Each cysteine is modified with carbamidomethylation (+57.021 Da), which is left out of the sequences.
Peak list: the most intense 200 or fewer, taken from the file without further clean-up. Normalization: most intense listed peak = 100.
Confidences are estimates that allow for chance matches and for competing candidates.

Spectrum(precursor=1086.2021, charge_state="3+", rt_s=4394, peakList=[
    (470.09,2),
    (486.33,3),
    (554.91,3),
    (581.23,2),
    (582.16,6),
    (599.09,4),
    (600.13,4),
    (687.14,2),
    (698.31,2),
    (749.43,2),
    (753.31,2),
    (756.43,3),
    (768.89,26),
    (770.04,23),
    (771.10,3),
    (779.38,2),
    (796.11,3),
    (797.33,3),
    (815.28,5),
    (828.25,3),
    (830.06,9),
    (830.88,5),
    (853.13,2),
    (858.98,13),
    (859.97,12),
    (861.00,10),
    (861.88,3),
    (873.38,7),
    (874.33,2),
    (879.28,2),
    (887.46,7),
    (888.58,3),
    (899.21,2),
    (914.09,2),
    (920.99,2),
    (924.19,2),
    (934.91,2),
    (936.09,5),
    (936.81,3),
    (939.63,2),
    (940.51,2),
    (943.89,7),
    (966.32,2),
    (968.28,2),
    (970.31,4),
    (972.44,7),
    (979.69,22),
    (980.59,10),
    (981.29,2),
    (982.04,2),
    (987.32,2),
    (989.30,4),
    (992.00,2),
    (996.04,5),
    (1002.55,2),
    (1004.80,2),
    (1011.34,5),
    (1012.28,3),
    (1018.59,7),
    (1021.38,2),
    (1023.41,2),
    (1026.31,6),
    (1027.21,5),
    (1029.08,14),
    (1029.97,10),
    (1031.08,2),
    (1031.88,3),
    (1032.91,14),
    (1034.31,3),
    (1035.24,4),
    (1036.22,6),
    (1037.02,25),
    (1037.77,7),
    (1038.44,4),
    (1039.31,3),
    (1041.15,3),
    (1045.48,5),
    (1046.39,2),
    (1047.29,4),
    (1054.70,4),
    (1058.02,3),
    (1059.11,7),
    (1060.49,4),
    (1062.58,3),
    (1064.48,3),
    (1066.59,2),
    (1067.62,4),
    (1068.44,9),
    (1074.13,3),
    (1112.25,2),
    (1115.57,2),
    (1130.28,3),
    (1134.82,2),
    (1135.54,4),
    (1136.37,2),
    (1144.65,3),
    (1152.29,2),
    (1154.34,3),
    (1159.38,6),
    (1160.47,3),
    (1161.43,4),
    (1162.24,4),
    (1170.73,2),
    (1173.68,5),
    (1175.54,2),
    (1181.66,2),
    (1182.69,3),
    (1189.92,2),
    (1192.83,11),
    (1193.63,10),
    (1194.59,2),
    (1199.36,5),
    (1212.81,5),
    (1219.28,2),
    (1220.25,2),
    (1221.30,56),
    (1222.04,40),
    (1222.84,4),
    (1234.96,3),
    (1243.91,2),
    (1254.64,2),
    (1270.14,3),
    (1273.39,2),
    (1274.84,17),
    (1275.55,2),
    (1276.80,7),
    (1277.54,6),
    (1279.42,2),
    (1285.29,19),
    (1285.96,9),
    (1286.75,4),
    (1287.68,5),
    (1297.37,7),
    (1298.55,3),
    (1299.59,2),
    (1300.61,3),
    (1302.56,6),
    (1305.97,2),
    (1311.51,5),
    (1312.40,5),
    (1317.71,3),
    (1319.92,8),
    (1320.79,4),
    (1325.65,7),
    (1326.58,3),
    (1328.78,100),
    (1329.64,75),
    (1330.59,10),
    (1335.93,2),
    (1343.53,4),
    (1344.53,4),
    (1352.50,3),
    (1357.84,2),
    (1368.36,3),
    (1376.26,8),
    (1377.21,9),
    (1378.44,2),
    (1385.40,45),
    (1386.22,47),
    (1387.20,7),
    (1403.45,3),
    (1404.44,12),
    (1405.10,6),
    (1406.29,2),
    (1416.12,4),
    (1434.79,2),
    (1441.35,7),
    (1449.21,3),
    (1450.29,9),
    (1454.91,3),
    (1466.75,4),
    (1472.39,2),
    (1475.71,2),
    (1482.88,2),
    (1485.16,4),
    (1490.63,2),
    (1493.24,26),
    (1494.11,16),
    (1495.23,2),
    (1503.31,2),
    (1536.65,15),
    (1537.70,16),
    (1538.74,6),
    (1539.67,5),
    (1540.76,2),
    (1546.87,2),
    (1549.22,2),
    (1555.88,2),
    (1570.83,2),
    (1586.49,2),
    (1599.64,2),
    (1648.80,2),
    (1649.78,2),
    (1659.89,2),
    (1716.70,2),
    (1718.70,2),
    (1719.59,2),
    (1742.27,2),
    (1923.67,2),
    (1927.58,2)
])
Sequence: AAQSQ[Deamidated]LSQGDLVVAIDGVNTDTMTHLEAQNK with an M+1 precursor, highly likely
Elemental formula: C135H223N39O52S
Explained intensity: 24%
Measured neutral mass: 3255.584 Da (M+1 peak)
Order taken from the database: A1-Q3, S4-Q5, D10-V12, A14-D16, G17-T20, D21-M23, T24-K31
Labelled peaks: 830.06 y15(2+), 940.51 y8, 979.69 y18(2+), 1029.08 y19(2+), 1192.83 y22(2+), 1221.30 y23(2+), 1285.29 y24(2+), 1287.68 y11, 1328.78 y25(2+), 1385.40 y26(2+), 1493.24 y28(2+)

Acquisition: Digestion enzyme: trypsin. Fragmentation was done with CID. Fragment masses are of low resolution, good to about 0.5 m/z.